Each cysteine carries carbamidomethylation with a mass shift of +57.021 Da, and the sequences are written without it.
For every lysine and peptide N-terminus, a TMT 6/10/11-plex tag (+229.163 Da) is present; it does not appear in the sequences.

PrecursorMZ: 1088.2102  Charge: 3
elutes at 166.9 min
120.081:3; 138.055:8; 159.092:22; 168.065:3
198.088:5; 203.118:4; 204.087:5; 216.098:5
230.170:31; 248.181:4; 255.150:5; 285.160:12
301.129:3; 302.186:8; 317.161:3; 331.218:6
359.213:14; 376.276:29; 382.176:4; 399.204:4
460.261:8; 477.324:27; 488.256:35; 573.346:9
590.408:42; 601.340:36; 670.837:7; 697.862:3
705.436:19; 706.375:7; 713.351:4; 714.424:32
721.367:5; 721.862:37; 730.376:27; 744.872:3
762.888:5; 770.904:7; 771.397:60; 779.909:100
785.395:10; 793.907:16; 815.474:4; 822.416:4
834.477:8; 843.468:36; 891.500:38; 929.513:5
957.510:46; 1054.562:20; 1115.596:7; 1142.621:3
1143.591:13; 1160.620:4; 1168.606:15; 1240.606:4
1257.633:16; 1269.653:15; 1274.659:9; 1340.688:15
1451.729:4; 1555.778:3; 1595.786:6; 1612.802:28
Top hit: EEILENWNM[+15.9949]FVGSQATNYGEDLTK [probable]
Mods: oxidation on M9
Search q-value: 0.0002
Organism: Homo sapiens
Neutral mass: 3261.609 Da
Residues whose order the peaks leave open: M9-V11, S13-Q14
Annotation:
120.081:3 imm(F); 138.055:8 unknown; 159.092:22 imm(W); 168.065:3 unknown
198.088:5 SQ-H2O internal; 203.118:4 unknown; 204.087:5 unknown; 216.098:5 SQ internal
230.170:31 cleaved tag; 248.181:4 unknown; 255.150:5 unknown; 285.160:12 unknown
301.129:3 NW internal; 302.186:8 unknown; 317.161:3 unknown; 331.218:6 a1
359.213:14 b1; 376.276:29 y1; 382.176:4 unknown; 399.204:4 unknown
460.261:8 a2; 477.324:27 y2; 488.256:35 b2; 573.346:9 a3
590.408:42 y3; 601.340:36 b3; 670.837:7 unknown; 697.862:3 unknown
705.436:19 y4; 706.375:7 unknown; 713.351:4 unknown; 714.424:32 b4
721.367:5 unknown; 721.862:37 unknown; 730.376:27 unknown; 744.872:3 unknown
762.888:5 unknown; 770.904:7 unknown; 771.397:60 unknown; 779.909:100 unknown
785.395:10 unknown; 793.907:16 unknown; 815.474:4 a5; 822.416:4 unknown
834.477:8 y5; 843.468:36 b5; 891.500:38 y6; 929.513:5 a6
957.510:46 b6; 1054.562:20 y7; 1115.596:7 a7; 1142.621:3 unknown
1143.591:13 b7; 1160.620:4 unknown; 1168.606:15 y8; 1240.606:4 b8-NH3
1257.633:16 b8; 1269.653:15 y9; 1274.659:9 unknown; 1340.688:15 y10
1451.729:4 y11-NH3; 1555.778:3 y12; 1595.786:6 y13-NH3; 1612.802:28 y13

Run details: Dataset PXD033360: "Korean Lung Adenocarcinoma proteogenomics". organism=Homo sapiens. Protein digestion was performed with trypsin. Fragmentation was carried out by HCD, with Q Exactive as the instrument.